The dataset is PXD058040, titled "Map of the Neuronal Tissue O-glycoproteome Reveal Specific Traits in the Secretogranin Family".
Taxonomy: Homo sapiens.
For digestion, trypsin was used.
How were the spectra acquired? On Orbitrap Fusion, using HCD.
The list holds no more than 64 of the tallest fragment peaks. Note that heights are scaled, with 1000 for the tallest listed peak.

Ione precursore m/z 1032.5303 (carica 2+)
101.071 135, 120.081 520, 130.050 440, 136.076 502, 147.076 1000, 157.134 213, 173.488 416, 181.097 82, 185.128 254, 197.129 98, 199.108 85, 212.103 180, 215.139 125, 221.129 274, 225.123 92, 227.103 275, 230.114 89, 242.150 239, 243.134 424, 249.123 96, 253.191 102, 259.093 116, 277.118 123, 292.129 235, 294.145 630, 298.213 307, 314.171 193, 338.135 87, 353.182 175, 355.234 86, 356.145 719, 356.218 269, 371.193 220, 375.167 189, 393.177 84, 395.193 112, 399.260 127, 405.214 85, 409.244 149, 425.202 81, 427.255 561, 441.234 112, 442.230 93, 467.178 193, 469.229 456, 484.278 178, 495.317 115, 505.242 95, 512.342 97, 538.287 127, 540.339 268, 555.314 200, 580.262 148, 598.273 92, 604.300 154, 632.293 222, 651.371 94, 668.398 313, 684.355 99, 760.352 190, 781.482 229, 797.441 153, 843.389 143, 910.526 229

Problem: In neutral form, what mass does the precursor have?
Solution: 2063.046 Da. Working: subtract the proton mass 1.00728 from the m/z, then multiply by 2.

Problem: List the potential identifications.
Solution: ALLELQLEPEELYQTFQ
Estimated confidence: almost certain, 99%
Not ruled out: -

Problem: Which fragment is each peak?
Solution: 101.071: imm Q, 120.081: imm F, 130.050: y1-NH3+, 136.076: imm Y, 147.076: y1+, 157.134: a2+, 185.128: b2+, 199.108: int(EP-CO), 212.103: int(QT-H2O), 215.139: int(LE-CO), 221.129: int(TF-CO), 225.123: int(LE-H2O), 227.103: int(EP), 230.114: int(QT), 242.150: int(LQ), 243.134: int(LE), 249.123: int(TF), 259.093: int(EE), 277.118: y2-NH3+, 292.129: int(YQ), 294.145: y2+, 298.213: b3+, 338.135: int(EPE-H2O), 353.182: int(ELQ-H2O), 355.234: int(LQL), 356.145: int(EPE), 356.218: int(LLE), 371.193: int(ELQ), 375.167: int(YQT-H2O), 393.177: int(YQT), 395.193: y3+, 399.260: a4+, 405.214: int(LYQ), 409.244: b4-H2O+, 427.255: b4+, 469.229: int(LEPE), 484.278: int(LELQ), 505.242: y4-H2O+, 512.342: a5+, 540.339: b5+, 632.293: int(PEELY), 651.371: b6-NH3+, 668.398: b6+, 760.352: int(PEELYQ), 781.482: b7+, 910.526: b8+

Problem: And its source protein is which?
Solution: Elongation factor 2 (EEF2, P13639), residues 163 to 179.

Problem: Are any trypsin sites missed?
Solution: No site was missed.

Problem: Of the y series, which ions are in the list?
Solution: y1, y2 and y3.

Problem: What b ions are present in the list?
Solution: b2, b3, b4, b5, b6, b7 and b8.